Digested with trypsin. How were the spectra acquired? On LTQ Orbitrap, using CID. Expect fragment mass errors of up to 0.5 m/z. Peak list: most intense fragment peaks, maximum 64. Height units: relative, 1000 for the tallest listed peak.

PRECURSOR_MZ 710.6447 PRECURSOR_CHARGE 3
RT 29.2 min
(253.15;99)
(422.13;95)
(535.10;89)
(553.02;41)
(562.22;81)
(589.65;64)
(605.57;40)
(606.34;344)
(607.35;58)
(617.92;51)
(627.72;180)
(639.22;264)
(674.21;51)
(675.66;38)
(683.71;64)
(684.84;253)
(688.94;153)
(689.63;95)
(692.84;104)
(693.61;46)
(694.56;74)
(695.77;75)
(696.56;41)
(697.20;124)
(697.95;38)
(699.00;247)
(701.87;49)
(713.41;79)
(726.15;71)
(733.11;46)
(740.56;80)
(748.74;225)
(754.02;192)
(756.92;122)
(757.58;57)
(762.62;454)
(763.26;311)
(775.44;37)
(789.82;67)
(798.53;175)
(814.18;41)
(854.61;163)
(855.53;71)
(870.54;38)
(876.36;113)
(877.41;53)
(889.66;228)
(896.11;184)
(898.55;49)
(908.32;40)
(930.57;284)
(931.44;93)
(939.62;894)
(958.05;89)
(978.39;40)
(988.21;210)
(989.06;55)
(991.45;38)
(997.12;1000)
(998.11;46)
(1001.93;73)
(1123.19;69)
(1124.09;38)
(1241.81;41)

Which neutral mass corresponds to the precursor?
(m/z − 1.00728) × 3 = 2128.912 Da.

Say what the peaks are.
422.13: y3 +SC(+57.02)R, 535.10: y4 +L, 606.34: y5 +A, 762.62: y7 +GV, 876.36: y8 +N, 1241.81: y11 +SFM, 756.92: y13^2 +RD, 896.11: y15^2 +YD, 939.62: y16^2 +S, 997.12: y17^2 +D, 253.15: b2 +HD, 562.22: b9^2, 627.72: b10^2 +M, 684.84: b11^2 +N, 713.41: b12^2 +G, 763.26: b13^2 +V, 798.53: b14^2 +A, 898.55: b16^2 +LS, 978.39: b17^2 +C(+57.02), 930.57: y16-H2O^2, 988.21: y17-H2O^2, 754.02: b13-H2O^2, 889.66: b16-H2O^2 or b7, 607.35: y5 M+1, 877.41: y8 M+1

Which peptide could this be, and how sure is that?
HDSYDRDSFMNGVALSC(+57.02)R 0.99